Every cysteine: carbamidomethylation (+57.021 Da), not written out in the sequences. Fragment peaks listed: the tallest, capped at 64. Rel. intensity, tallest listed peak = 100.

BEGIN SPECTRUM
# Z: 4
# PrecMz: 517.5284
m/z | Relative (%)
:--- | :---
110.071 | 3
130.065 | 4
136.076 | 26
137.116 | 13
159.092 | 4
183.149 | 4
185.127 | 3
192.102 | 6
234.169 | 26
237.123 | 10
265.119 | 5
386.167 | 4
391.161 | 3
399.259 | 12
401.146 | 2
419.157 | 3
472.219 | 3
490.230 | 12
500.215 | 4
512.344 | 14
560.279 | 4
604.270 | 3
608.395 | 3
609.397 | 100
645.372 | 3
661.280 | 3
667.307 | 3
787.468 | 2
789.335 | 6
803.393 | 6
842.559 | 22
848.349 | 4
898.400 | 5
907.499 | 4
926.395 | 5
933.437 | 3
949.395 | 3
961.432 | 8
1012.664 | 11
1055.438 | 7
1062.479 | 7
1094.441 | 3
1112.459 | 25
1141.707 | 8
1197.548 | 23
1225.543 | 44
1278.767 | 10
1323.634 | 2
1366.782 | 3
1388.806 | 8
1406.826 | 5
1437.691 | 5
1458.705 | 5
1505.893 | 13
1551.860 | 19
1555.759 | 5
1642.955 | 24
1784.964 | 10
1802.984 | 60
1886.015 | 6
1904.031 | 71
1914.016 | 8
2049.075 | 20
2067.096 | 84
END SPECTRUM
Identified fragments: 110.07 [H immonium] | 136.08 [Y immonium] | 185.13 [y(1)] | 234.17 [int. PK(+8.01)] | 237.12 [a(2)] | 265.12 [b(2)] | 386.17 [b(6)-H2O++] | 399.26 [y(3)] | 512.34 [y(4)] | 604.27 [b(10)-H2O++] | 609.40 [y(5)] | 661.28 [b(5)] | 789.34 [b(6)] | 842.56 [y(7)] | 898.40 [a(7)] | 926.40 [b(7)] | 1012.66 [y(9)] | 1055.44 [b(8)] | 1094.44 [b(9)-H2O] | 1112.46 [b(9)] | 1141.71 [y(10)] | 1197.55 [a(10)] | 1225.54 [b(10)] | 1278.77 [y(11)] | 1388.81 [y(12)-H2O] | 1406.83 [y(12)] | 1458.71 [b(12)] | 1505.89 [y(13)] | 1555.76 [b(13)] | 1642.96 [y(14)] | 1784.96 [y(15)-H2O] | 1802.98 [y(15)] | 1886.02 [y(16)-H2O] | 1904.03 [y(16)] | 2067.10 [precursor]
Peptide candidates:
- YTCHVQHEGLPK(+8.01)PLTLR(+10.01), confident
Matched intensity: 80%
Backbone bonds with an ion: 14 of 16

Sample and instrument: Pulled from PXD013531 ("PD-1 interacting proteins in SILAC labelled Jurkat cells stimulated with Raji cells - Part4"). Sample from Homo sapiens. Experimental condition: strain: Jurkat T cells with heavy-labelled Raji B cells; material: PD-1-OST affinity-purified complexes from cell lysate; extract: Strep-Tactin affinity purification. Digested with trypsin. Data were collected on Orbitrap Fusion Lumos. Where isotope peaks gave a fragment's charge, it was converted to its singly charged m/z.